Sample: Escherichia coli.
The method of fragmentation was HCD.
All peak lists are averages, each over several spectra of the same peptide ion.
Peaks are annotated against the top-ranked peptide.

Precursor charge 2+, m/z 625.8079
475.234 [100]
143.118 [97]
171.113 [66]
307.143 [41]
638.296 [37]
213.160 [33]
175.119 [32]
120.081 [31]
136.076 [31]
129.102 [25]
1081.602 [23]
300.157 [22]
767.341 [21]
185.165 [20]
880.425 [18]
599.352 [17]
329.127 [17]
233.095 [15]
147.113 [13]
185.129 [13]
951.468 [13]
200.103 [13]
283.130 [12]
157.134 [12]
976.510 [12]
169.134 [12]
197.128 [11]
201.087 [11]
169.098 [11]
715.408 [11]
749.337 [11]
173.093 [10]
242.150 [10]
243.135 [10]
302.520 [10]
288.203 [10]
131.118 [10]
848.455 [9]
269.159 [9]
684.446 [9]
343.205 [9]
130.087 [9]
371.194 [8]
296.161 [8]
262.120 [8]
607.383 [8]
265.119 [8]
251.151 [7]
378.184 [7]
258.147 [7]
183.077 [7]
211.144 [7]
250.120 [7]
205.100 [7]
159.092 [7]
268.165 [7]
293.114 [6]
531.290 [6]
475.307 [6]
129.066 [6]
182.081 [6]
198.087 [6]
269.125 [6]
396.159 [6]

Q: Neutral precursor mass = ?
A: The neutral mass is 1249.601 Da, from (m/z − 1.00728) × 2.

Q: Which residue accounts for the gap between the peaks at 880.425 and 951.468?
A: The separation is 71.043, consistent with alanine (A) at residue mass 71.037.

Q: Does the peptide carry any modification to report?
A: Yes. Modification entry: carbamidomethylation on C10.

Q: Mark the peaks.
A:
m/z 475.234: y4+
m/z 143.118: a2+
m/z 171.113: b2+
m/z 307.143: y2+
m/z 638.296: y5+
m/z 136.076: imm. Y
m/z 129.102: y1-H2O+
m/z 300.157: b3+
m/z 767.341: y6+
m/z 880.425: y7+
m/z 329.127: int(PAC[Carbamidomethyl])
m/z 147.113: y1+
m/z 185.129: int(AL)
m/z 951.468: y8+
m/z 157.134: int(AL-CO)
m/z 201.087: int(EA)
m/z 169.098: int(PA)
m/z 749.337: y6-H2O+
m/z 173.093: int(EA-CO)
m/z 243.135: int(LE)
m/z 130.087: y1-NH3+
m/z 371.194: b4+
m/z 265.119: int(EY-CO)
m/z 378.184: y3+
m/z 183.077: int(EA-H2O)
m/z 293.114: int(EY)

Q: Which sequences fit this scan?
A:
1. GLEALEYPAC[Carbamidomethyl]K, 99%

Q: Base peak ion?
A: m/z 475.234 = y4+; the last 4 residues (PACK), charge 1+.